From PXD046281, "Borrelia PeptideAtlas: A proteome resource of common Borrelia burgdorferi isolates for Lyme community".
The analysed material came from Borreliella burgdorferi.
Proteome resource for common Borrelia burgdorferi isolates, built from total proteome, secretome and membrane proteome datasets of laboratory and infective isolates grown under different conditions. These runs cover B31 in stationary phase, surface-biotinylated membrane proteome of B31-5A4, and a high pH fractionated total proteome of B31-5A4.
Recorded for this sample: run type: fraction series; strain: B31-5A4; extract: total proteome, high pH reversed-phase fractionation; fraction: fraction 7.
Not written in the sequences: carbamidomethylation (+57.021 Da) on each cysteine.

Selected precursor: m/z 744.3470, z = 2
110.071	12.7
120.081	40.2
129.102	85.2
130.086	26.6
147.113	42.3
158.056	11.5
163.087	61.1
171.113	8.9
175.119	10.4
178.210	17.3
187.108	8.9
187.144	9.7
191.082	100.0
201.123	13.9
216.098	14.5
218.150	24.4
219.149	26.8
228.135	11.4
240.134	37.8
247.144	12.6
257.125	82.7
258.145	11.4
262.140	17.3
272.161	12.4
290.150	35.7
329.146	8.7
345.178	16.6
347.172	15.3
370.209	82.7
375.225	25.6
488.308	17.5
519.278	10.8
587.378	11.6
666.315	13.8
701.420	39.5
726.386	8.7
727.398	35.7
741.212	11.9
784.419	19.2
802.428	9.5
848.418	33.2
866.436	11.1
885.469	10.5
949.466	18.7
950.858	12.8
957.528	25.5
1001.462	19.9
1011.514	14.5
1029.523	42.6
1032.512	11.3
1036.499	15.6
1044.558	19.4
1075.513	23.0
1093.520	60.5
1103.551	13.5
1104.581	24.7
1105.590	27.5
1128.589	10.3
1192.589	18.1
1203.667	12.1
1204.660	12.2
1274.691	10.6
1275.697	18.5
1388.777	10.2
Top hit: no reliable match